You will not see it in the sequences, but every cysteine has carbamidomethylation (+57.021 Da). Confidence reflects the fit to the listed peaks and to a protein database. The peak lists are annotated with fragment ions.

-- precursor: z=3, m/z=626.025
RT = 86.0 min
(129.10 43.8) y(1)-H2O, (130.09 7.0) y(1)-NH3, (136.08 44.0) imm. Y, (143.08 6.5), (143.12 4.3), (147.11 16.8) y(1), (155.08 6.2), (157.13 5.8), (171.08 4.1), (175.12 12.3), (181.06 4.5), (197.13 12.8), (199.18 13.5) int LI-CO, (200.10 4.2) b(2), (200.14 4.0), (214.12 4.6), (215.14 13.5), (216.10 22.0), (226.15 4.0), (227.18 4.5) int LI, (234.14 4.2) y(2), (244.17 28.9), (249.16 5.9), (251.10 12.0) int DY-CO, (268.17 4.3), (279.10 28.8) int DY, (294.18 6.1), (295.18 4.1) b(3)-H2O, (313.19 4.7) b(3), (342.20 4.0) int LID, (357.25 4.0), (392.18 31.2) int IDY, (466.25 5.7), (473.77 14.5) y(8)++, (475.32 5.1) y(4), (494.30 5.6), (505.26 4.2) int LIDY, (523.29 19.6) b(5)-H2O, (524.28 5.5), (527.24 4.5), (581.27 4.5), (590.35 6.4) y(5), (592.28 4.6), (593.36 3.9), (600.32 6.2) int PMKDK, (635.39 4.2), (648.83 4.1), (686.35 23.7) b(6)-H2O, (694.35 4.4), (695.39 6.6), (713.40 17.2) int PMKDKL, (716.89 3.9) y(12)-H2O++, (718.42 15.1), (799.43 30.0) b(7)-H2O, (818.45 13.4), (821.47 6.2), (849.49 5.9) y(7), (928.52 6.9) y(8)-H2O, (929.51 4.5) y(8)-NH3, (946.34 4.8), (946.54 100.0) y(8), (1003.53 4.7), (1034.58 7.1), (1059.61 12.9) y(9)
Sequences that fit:
1. QALIDYLIPMKDKLSK 99%
Modified residues: none
Chemical formula: C86H146N20O24S
Theoretical neutral mass: 1875.0540 Da
Explained intensity: 65%
Bond coverage: 9 of 15
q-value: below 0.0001
Taxon: Streptococcus mutans
Order not fixed by the main ion series: Q1-A2, I4-L7, M10-K11, K13-L14

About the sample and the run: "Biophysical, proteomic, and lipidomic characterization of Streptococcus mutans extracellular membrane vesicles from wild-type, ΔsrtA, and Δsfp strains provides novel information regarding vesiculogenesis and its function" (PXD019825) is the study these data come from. The sample was taken from Streptococcus mutans serotype C. Sample details: material: cytoplasmic membrane; medium: Terleckyj defined medium; genotype: srtA deletion. Protein cleavage by trypsin. MS/MS acquired on Q Exactive HF.